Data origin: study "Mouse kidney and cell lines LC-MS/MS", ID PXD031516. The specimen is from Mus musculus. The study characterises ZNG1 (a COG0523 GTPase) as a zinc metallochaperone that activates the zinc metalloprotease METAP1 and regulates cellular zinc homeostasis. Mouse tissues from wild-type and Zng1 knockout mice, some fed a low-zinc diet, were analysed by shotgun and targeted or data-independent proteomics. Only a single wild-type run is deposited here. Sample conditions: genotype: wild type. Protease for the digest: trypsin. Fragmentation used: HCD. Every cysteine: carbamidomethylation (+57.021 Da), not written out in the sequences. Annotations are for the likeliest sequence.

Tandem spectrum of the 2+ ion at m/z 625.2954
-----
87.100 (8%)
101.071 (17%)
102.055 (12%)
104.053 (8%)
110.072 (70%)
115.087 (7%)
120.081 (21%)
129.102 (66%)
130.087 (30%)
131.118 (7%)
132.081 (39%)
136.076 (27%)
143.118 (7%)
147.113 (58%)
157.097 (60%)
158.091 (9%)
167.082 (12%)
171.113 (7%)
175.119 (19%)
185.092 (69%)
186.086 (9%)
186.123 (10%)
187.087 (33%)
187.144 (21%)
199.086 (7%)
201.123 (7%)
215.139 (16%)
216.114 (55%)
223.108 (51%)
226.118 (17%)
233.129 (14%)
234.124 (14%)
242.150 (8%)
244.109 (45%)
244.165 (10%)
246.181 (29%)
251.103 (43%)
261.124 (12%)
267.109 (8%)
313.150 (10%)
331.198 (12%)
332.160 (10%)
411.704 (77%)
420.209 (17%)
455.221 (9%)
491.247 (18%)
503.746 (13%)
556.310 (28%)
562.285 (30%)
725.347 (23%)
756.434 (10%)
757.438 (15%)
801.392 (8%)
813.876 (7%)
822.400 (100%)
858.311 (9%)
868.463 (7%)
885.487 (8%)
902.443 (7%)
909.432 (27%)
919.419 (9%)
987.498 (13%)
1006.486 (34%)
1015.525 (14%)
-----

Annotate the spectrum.
822.400 [y8+] | 411.704 [y8++] | 129.102 [y1-H2O+] | 147.113 [y1+] | 216.114 [a2+] | 244.109 [b2+] | 1006.486 [y10+] | 562.285 [y6+] | 130.087 [y1-NH3+] | 136.076 [Imm-Y] | 909.432 [y9+] | 725.347 [y7+] | 491.247 [y5+] | 420.209 [y4+] | 503.746 [y10++] | 102.055 [Imm-E] | 332.160 [int. PYA] | 455.221 [y9++]

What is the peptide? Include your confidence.
GWPSPYAASGEK
Probability: 0.99

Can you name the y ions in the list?
y1, y4, y5, y6, y7, y8, y9 and y10.

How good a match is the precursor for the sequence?
The deviation from the calculated m/z of 625.2960 is -1.0 ppm.

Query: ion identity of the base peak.
m/z 822.400: y8+, the last 8 residues (PYAASGEK), charge 1+.